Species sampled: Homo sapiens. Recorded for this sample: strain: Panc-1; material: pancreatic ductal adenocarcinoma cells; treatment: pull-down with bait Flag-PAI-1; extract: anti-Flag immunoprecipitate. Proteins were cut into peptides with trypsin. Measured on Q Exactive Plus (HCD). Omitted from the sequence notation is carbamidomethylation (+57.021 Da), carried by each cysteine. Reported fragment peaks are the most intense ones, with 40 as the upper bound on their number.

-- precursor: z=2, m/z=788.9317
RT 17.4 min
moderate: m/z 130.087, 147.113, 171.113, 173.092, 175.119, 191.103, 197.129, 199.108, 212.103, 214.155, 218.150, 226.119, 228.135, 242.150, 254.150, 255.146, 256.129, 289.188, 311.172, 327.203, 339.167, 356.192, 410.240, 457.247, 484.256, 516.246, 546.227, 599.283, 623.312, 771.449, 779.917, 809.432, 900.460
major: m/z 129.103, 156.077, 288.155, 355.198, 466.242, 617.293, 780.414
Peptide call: QLNVNAKPFVPNVH (0.75); or something else (0.25)
Peak assignments: 156.077 y1 +H, 255.146 y2 +V, 466.242 y4 +PN, 809.432 y7 +PFV, 242.150 b2 +QL, 356.192 b3 +N, 339.167 b3-NH3, 623.312 b6-NH3, 214.155 a2, 780.414 p-NH3++, 311.172 int. VPN, 327.203 int. LNV, 410.240 int. VPNV